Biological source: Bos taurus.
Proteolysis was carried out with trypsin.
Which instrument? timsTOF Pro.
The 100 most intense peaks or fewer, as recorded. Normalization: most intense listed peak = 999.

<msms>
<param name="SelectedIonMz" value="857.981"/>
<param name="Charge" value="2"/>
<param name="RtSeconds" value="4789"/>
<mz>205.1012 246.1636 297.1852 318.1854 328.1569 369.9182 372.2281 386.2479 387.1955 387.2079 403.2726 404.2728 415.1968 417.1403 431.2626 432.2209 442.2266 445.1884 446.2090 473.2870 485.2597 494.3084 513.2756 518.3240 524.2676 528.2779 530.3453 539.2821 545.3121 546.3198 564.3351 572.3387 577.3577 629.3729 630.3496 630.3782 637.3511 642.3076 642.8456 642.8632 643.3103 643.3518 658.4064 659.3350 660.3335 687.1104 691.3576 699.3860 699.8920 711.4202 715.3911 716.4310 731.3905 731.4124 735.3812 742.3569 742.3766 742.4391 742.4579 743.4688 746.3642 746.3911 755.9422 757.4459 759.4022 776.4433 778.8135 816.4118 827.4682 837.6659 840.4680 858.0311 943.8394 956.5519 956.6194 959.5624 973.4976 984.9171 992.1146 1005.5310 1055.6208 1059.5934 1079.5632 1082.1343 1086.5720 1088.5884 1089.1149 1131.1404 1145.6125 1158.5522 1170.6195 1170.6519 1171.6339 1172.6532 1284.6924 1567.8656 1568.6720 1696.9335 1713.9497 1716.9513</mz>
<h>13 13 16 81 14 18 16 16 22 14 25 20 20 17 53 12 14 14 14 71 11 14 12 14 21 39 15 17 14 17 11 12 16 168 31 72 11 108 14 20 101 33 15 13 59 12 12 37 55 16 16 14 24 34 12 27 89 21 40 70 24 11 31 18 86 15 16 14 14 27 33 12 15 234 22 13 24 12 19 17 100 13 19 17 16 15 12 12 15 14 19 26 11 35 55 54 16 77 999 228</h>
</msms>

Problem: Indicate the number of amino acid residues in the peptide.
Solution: The peptide is 16 residues long.

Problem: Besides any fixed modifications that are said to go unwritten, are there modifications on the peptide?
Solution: No modifications to list.

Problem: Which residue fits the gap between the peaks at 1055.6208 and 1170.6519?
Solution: The step is 115.0311; aspartate (D) has residue mass 115.0269 and matches it.

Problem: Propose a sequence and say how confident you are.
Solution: {"FGLLNDVVDIGVNLAR": "99%"}

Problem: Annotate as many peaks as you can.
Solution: b2 205.1012; b3 318.1854; a4 403.2726; b4 431.2626; int(LNDV) 442.2266; y4 473.2870; b5-NH3 528.2779; b5 545.3121; y6 629.3729; y6 isotope 630.3782; y12++ 642.8456; b6 660.3335; y13++ 699.3860; y13++ isotope 699.8920; a7 731.4124; b7-NH3 742.3766; y7 742.4579; y14++ 755.9422; b7 759.4022; b8-H2O 840.4680; y9 956.5519; b9 973.4976; y10 1055.6208; b10 1086.5720; y11 1170.6519; y12 1284.6924; y15 1567.8656

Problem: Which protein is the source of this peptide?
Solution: BPI fold containing family A, member 2B (BPIFA2B, F1N4C3), residues 179 to 194.

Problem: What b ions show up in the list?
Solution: b2, b3, b4, b5, b6, b7, b9 and b10.